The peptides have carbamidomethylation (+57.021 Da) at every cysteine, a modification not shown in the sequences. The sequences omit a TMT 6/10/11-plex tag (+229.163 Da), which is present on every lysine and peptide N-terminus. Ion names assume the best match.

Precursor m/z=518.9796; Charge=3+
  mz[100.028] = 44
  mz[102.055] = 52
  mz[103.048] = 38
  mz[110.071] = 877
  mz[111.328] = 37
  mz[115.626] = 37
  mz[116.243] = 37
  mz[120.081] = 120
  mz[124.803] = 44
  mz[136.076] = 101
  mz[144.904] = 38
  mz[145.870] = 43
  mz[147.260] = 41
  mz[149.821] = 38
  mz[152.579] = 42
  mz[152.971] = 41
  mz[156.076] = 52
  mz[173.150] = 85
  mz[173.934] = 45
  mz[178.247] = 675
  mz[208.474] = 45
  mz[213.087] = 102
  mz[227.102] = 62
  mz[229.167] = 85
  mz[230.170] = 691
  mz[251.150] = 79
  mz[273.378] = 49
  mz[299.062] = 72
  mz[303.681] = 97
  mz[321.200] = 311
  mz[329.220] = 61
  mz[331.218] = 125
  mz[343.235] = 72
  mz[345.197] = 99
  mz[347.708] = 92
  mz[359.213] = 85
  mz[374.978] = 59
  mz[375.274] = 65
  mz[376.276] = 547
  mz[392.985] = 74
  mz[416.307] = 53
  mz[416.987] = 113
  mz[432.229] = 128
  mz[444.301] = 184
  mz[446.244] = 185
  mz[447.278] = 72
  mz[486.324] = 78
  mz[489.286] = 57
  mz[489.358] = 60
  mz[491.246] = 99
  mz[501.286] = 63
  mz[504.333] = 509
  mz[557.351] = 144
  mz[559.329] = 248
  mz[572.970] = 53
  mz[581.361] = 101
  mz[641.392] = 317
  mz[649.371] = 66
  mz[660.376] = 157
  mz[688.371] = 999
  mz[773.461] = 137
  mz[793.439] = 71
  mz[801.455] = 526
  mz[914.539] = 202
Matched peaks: 376.28 y(1), 504.33 y(2), 641.39 y(3), 321.20 y(3)++, 345.20 b(1), 446.24 b(2), 559.33 b(3), 688.37 b(4), 801.46 b(5), 914.54 b(6), 486.32 y(2)-H2O, 660.38 a(4), 773.46 a(5), 251.15 internal LH, 102.06 imm E, 110.07 imm H, 230.17 cleaved tag
Interpretation: DTLELLHQK
Confidence in the match: confident
Close rivals: nothing close
Mods: only the fixed ones
Formula: C64[13C]8H121N15[15N]2O20
Bonds covered: 8 of 8
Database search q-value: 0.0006
Protein match: TBC1 domain family member 2B (TBC1D2B, Q9UPU7)
Neutral mass: 1553.917 Da

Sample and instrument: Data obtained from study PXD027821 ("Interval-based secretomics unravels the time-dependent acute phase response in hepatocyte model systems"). The sample originates from Homo sapiens. The sample: material: secretome (cell culture supernatant). The peptides result from digestion with trypsin. Data acquired on Q Exactive.